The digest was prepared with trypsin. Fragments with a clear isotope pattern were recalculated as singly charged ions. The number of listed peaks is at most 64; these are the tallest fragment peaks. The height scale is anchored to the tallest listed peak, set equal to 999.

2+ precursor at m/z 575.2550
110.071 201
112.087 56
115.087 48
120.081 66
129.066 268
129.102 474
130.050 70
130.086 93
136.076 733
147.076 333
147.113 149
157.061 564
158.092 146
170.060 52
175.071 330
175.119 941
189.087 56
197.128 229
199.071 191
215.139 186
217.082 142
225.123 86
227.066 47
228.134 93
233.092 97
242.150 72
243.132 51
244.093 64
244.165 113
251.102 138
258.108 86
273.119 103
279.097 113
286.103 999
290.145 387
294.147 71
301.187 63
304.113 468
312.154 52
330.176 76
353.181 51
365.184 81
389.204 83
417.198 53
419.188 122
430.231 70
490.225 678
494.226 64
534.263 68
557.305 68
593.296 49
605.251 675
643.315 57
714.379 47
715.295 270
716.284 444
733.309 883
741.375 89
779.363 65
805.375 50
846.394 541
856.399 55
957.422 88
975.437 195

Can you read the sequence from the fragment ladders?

The uncharged mass of the precursor at m/z 575.2550 (2+) is 1148.495 Da.

y ladder, read from the C-terminal end, beginning with water plus a proton (19.018):
y1 175.119: +156.101 = R
y2 290.145: +115.026 = D
y3 419.188: +129.043 = E
y4 490.225: +71.037 = A
y5 605.251: +115.026 = D
y6 733.309: +128.058 = Q
y7 846.394: +113.085 = L/I
y8 975.437: +129.043 = E
Final y -> MH+: 174.07 = a gap consistent with S + S

With a proton (1.007) as the starting point, the b ladder from the N-terminus reads:
b2 175.071: +174.064 = a gap consistent with S + S
b3 304.113: +129.042 = E
b4 417.198: +113.085 = L/I

Combined: <174.064>ELQDAEDR. These steps give only the mass of each gap. L is written for L/I.

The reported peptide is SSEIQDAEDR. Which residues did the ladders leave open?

- SS: calculated 174.064, observed 174.064
Calculated mass 1148.495 Da; observed 1148.495 Da.

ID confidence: firm, 99%
Peak identities: imm(R-NH3) at 112.09, a2 at 147.08, b2-H2O at 157.06, y1-NH3 at 158.09, b2 at 175.07, y1 at 175.12, int SE-CO at 189.09, int SE-H2O at 199.07, int EI-CO at 215.14, int SE at 217.08, int EI-H2O at 225.12, int IQ at 242.15, int EI at 243.13, int QD at 244.09, y2-NH3 at 273.12, b3-H2O at 286.10, y2 at 290.15, b3 at 304.11, a4 at 389.20, b4 at 417.20, y3 at 419.19, y4 at 490.23, y5 at 605.25, y6-H2O at 715.30, y6-NH3 at 716.28, y6 at 733.31, y7 at 846.39, y8-H2O at 957.42, y8 at 975.44